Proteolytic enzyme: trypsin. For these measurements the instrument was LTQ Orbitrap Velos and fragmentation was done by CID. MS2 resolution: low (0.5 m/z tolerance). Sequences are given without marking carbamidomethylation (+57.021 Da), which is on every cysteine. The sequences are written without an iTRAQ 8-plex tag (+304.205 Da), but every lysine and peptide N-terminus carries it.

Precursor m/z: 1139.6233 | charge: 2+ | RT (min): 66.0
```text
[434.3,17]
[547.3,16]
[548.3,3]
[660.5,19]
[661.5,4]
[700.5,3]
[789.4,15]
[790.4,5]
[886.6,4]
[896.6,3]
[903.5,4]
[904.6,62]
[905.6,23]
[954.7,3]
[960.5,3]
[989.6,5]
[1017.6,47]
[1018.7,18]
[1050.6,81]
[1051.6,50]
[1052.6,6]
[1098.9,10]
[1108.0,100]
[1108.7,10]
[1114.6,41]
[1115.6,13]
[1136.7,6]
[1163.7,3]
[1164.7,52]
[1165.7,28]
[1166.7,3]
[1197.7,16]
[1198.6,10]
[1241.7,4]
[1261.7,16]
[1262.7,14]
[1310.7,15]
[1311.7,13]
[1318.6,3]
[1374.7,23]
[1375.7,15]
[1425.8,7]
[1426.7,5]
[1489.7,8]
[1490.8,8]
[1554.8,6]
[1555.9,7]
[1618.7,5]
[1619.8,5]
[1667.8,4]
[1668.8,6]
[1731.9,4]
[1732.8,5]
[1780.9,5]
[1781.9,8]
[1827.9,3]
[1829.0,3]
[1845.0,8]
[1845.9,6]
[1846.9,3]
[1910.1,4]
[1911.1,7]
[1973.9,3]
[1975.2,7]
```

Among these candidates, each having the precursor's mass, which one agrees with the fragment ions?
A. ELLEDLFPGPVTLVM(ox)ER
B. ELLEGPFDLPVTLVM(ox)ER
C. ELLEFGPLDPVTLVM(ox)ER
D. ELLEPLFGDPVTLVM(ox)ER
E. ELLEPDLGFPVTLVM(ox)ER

Result: A, ELLEDLFPGPVTLVM(ox)ER. Ion types: b and y; matched: 18 for A, 12 for B, 12 for C, 13 for D and 16 for E.

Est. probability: 0.90
Peak annotations: [(434.3, "b1"), (547.3, "b2"), (548.3, "b2 13C"), (660.5, "b3"), (661.5, "b3 13C"), (789.4, "b4"), (790.4, "b4 13C"), (886.6, "b5-H2O"), (904.6, "b5"), (905.6, "b5 13C"), (960.5, "y8"), (989.6, "a6"), (1017.6, "b6 or y9"), (1114.6, "y10"), (1115.6, "y10 13C"), (1136.7, "a7"), (1164.7, "b7"), (1165.7, "b7 13C"), (1261.7, "y11 or b8"), (1318.6, "b9"), (1374.7, "y12"), (1375.7, "y12 13C"), (1489.7, "y13"), (1490.8, "y13 13C"), (1618.7, "y14"), (1619.8, "y14 13C"), (1731.9, "y15"), (1732.8, "y15 13C"), (1845.0, "y16"), (1845.9, "y16 13C"), (1975.2, "b15")]